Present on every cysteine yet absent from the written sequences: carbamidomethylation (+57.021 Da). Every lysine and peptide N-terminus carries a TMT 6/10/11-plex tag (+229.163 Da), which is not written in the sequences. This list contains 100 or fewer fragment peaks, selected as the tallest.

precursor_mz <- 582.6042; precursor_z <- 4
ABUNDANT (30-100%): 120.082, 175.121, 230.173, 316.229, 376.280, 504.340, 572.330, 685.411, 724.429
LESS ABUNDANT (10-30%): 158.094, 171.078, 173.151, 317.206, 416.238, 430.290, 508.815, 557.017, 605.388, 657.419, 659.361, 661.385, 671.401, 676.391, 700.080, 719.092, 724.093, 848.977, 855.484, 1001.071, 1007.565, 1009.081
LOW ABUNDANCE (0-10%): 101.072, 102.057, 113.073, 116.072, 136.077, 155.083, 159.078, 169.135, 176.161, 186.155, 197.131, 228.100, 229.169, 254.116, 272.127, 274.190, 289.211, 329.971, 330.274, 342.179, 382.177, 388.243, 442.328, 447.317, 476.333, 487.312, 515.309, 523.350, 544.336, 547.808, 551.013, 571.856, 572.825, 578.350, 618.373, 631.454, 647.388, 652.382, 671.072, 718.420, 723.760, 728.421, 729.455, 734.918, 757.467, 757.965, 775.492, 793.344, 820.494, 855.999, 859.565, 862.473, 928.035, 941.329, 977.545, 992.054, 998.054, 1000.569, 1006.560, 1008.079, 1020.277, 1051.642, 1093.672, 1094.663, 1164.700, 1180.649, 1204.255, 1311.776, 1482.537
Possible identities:
1) SLNDKFASFIDKVR [firm, 99%]
Theoretical neutral mass: 2326.3618 Da; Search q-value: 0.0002; Source protein: Keratin, type II cytoskeletal 1 (Krt1, P04104); Position in protein: 194-207; Observed mass: 2326.388 Da; Order not shown by the fragments: I10-D11
Peaks accounted for: 175.121 (y1); 274.190 (y2); 631.454 (y3); 316.229 (y3 2+); 859.565 (y5); 1093.672 (y7); 1164.700 (y8); 1311.776 (y9); 557.017 (y10 3+); 671.072 (y13 3+); 317.206 (b1); 430.290 (b2); 544.336 (b3); 659.361 (b4); 508.815 (b5 2+); 661.385 (b8 2+); 734.918 (b9 2+); 848.977 (b11 2+); 685.411 (b12 3+); 158.094 (y1-NH3); 729.455 (y4-NH3); 647.388 (y9-H2O 2+); 652.382 (b8-H2O 2+); 289.211 (a1); 578.350 (p-NH3 4+); 120.082 (imm F); 230.173 (tag ion); 671.401 (y13 3+ iso1)

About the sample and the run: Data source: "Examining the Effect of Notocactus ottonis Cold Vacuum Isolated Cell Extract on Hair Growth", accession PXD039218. Skin proteins extracted, FASP trypsin digestion, TMT 10-plex labelling, basic pH reversed-phase stage-tip fractionation into 12 fractions, LC-MS/MS on Q Exactive. Conditions of this sample: organism: Mus musculus; material: skin; treatment: vehicle (propylene glycol, ethanol, water); time: 1 week; fraction: 4. The proteins underwent trypsin digestion. Instrument and fragmentation method: Q Exactive, HCD.